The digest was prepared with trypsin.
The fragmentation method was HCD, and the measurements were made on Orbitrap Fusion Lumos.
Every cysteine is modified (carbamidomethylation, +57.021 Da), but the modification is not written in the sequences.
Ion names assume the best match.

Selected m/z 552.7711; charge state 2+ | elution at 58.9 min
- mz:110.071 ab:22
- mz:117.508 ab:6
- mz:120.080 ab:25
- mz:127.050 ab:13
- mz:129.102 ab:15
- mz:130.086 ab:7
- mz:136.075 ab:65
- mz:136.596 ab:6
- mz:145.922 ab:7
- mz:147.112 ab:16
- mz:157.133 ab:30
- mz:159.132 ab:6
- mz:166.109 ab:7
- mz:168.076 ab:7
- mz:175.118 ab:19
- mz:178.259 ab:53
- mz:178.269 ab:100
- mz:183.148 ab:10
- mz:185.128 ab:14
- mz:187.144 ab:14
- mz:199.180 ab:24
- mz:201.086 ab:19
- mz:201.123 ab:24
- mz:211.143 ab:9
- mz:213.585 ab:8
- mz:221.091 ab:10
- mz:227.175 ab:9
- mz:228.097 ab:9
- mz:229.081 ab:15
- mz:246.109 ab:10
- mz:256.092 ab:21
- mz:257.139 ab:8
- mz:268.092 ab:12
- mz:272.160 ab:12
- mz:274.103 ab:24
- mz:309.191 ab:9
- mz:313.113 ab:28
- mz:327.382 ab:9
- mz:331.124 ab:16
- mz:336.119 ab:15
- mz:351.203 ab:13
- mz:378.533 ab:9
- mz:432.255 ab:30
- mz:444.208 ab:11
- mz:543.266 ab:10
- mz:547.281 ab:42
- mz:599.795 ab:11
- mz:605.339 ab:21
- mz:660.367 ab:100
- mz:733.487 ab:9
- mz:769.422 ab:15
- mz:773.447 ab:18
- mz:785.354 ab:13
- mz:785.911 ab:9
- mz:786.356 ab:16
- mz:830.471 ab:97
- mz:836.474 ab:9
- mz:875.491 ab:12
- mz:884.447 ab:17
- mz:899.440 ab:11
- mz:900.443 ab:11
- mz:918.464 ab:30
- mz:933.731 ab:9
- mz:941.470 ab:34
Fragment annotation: Imm-F = 120.080, y1-H2O = 129.102, y1-NH3 = 130.086, Imm-Y = 136.075, y1 = 147.112, b2 = 221.091, b3 = 336.119, y3 = 351.203, y7 = 769.422, y8 = 884.447, y9 = 941.470
Peptide call: YGDFSALGFK
Reliability: very strong, 99%
PTMs: none
Calculated mass: 1103.5288 Da
Mass error: -1.0 ppm
Explained intensity: 18%
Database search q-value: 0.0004
Protein match: Long-chain-fatty-acid--CoA ligase ACSBG1 (ACSBG1, A0A8I5R9E9)
Residues: 151-160
Observed mass: 1103.528 Da